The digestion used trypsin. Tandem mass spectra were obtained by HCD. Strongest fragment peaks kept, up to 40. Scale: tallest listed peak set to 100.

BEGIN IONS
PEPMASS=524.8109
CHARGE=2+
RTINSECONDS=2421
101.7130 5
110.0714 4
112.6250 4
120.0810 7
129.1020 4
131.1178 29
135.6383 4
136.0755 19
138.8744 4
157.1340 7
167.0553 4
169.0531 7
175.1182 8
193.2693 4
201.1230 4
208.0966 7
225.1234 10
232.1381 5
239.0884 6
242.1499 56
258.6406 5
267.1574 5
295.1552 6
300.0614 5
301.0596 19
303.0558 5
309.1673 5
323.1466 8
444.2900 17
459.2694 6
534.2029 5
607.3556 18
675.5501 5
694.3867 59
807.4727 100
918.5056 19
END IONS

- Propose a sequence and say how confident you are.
  - IQLSYIVGR, 0.99

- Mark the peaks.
  175.1182 is y1; 232.1381 is y2; 444.2900 is y4; 607.3556 is y5; 694.3867 is y6; 807.4727 is y7; 242.1499 is b2; 918.5056 is y8-NH3; 459.2694 is y8-H2O++; 225.1234 is b2-NH3; 201.1230 is LS internal; 136.0755 is Imm-Y

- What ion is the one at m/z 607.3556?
  m/z 607.3556 is identified as y5, representing the last 5 residues (YIVGR), charge 1+.